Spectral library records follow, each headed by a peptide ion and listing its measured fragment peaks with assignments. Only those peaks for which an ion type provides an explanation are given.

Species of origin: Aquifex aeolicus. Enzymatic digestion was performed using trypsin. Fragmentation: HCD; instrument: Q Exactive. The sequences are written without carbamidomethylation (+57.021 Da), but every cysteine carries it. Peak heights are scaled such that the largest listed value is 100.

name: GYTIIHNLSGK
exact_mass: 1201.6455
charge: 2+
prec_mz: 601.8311
peaks:
  187.144: 40  # int. TI-CO
  193.097: 70  # a2
  201.124: 15  # int. LS
  204.134: 21  # y2
  215.139: 24  # int. TI
  221.092: 44  # b2
  223.155: 25  # int. IH-CO
  240.134: 13  # int. LSG-H2O
  251.150: 17  # int. IH
  258.145: 16  # int. LSG
  265.119: 11  # int. YT
  291.166: 26  # y3
  304.130: 44  # b3-H2O
  322.140: 61  # b3
  328.181: 11  # y6++
  365.194: 10  # int. IHN
  384.722: 16  # y7++
  417.215: 22  # b4-H2O
  435.226: 14  # b4
  441.266: 11  # y8++
  478.277: 11  # int. IIHN
  491.790: 39  # y9++
  518.292: 43  # y5
  655.352: 100  # y6
  768.436: 83  # y7
  881.514: 43  # y8
  982.571: 47  # y9
Reliability: 99%

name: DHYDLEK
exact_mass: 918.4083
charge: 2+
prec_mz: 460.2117
peaks:
  201.123: 4  # int. DL-CO
  225.098: 28  # a2
  229.120: 5  # int. DL
  235.082: 13  # b2-H2O
  243.135: 4  # int. LE
  253.093: 100  # b2
  258.145: 30  # y2-H2O
  276.155: 18  # y2
  389.240: 14  # y3
  398.147: 6  # b3-H2O
  402.696: 22  # y6++
  416.158: 34  # b3
  451.208: 19  # precursor-H2O++
  451.702: 11  # precursor-NH3++
  504.266: 23  # y4
  513.176: 8  # b4-H2O
  531.187: 23  # b4
  616.273: 6  # a5
  644.271: 18  # b5
  667.329: 48  # y5
  773.311: 14  # b6
Reliability: 99%